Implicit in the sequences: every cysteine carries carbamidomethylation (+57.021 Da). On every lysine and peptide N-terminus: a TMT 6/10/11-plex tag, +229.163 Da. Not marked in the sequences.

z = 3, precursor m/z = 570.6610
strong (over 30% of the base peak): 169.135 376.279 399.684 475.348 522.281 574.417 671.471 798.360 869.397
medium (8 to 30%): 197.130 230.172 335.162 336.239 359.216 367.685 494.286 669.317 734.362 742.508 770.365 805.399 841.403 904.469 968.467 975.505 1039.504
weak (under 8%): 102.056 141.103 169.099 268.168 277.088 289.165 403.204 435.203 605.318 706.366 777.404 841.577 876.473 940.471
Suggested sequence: EYM(ox)EAVAPVVK
Probability: 0.99
Molecular formula: C72[13C]8H130N14[15N]2O22S; Error: +8.0 ppm; Explained intensity: 87%; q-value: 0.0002; Taxon: Desulfitobacterium hafniense; Measured neutral mass: 1708.961 Da; Order taken from the database: none
Peak labels:
ion	m/z
y1	376.279
y2	475.348
y3	574.417
y4	671.471
y4 2+	336.239
y5	742.508
y6	841.577
b1	359.216
b2	522.281
b3	669.317
b4	798.360
b5	869.397
b6	968.467
b7	1039.504
b3-CH4SO	605.318
b4-CH4SO	734.362
b5-CH4SO	805.399
b6-CH4SO	904.469
b7-CH4SO	975.505
a2	494.286
a4	770.365
a5	841.403
a6	940.471
AP-CO internal	141.103
AP internal	169.099
PV-CO internal	169.135
PV internal	197.130
VAP internal	268.168
M(ox)E internal	277.088
imm(E)	102.056
tag ion	230.172

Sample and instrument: Biological source: Desulfitobacterium hafniense DCB-2. The sample: strain: DCB-2; material: cells; extract: OFF-Gel peptide fraction; fraction: 02. Proteins were cut into peptides with trypsin. Acquired on Orbitrap Fusion Lumos with HCD.